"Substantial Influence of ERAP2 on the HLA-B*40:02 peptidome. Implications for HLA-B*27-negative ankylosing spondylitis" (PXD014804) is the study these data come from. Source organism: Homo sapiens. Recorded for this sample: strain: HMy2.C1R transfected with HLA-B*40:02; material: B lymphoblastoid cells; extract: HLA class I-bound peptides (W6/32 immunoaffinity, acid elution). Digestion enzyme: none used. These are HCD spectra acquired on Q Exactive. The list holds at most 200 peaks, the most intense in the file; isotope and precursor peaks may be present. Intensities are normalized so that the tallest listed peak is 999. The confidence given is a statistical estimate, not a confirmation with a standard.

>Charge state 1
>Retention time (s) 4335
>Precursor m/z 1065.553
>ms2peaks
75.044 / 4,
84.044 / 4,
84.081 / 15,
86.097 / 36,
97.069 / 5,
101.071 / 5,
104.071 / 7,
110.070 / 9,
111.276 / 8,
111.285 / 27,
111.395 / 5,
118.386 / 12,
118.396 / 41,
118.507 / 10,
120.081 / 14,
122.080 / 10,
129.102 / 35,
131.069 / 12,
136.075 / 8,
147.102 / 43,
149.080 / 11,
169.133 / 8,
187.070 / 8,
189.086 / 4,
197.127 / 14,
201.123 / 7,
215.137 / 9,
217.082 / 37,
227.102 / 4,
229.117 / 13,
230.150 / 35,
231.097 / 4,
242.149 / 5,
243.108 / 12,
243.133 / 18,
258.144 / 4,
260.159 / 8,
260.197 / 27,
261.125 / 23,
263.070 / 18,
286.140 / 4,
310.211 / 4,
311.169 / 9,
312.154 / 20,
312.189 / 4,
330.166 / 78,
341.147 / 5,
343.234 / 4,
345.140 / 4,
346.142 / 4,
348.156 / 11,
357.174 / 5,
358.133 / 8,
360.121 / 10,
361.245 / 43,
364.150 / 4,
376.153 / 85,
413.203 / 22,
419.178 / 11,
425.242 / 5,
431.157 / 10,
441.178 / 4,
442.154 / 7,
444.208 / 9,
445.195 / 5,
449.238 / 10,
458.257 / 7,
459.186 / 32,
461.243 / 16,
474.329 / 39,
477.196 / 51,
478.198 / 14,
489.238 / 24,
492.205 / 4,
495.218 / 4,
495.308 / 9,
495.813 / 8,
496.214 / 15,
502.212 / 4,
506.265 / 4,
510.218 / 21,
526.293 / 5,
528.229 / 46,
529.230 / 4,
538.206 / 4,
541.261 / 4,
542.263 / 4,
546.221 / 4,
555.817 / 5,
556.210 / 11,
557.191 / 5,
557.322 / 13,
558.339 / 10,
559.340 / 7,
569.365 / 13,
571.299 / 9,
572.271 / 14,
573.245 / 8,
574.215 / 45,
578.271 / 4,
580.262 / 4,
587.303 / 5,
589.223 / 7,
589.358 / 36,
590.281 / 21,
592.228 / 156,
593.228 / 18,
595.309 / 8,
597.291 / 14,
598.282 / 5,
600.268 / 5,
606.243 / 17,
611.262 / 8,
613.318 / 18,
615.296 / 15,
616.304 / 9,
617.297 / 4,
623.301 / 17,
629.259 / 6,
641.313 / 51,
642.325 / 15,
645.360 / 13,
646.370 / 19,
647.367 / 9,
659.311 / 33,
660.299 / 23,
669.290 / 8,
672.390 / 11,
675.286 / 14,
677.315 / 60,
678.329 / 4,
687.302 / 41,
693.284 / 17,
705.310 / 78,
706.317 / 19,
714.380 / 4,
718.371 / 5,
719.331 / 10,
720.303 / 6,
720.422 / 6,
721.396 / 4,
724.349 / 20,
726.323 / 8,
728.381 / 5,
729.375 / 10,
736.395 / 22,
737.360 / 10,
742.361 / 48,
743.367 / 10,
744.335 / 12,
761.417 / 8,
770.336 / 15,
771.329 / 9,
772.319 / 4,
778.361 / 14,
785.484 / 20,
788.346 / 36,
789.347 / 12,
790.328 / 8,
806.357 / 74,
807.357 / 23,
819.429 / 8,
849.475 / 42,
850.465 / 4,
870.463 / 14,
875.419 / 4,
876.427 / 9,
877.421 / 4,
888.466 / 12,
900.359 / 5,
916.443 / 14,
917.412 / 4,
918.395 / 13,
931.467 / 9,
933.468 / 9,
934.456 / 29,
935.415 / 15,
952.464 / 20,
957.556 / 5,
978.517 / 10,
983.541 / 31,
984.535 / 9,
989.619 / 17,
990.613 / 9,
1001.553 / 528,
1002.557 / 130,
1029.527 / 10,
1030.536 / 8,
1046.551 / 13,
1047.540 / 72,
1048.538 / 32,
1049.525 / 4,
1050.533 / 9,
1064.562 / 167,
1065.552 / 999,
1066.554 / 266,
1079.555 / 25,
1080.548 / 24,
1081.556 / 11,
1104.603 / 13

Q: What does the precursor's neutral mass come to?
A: 1064.546 Da, where the mass equals 1 times (m/z − 1.00728).

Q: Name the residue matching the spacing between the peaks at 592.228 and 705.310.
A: Delta = 113.082; match: leucine or isoleucine (L/I) (residue mass 113.084).

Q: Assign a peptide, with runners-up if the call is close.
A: SELM[Oxidation]DITKL - 0.99

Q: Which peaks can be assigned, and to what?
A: 84.044 imm. E-H2O, 84.081 imm. K-NH3, 86.097 imm. L/I, 189.086 a(2), 217.082 b(2), 260.197 y(2), 330.166 b(3), 343.234 y(3)-H2O, 361.245 y(3), 376.153 int(LM[Oxidation]D), 413.203 b(4)-CH4SO, 458.257 int(DITK), 459.186 b(4)-H2O, 474.329 y(4), 489.238 int(LM[Oxidation]DI), 528.229 b(5)-CH4SO, 529.230 b(5)-CH4SO isotope, 574.215 b(5)-H2O, 589.358 y(5), 592.228 b(5), 593.228 b(5) isotope, 641.313 b(6)-CH4SO, 672.390 y(6)-CH4SO, 677.315 a(6), 687.302 b(6)-H2O, 705.310 b(6), 706.317 b(6) isotope, 736.395 y(6), 742.361 b(7)-CH4SO, 743.367 b(7)-CH4SO isotope, 778.361 a(7), 788.346 b(7)-H2O, 789.347 b(7)-H2O isotope, 806.357 b(7), 807.357 b(7) isotope, 849.475 y(7), 870.463 b(8)-CH4SO, 916.443 b(8)-H2O, 934.456 b(8), 978.517 y(8), 1001.553 precursor-CH4SO, 1002.557 precursor-CH4SO isotope, 1047.540 precursor-H2O, 1048.538 precursor-H2O isotope, 1065.552 precursor, 1066.554 precursor isotope

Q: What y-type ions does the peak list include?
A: y2, y3, y4, y5, y6, y7 and y8.

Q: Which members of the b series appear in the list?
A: b2, b3, b5, b6, b7 and b8.

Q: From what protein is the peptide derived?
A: Nuclear pore complex protein Nup155 (NUP155, O75694), residues 1180 to 1188.

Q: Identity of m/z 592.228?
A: The peak at m/z 592.228 is assigned to b(5), which represents the first 5 residues (SELMD), charge 1+.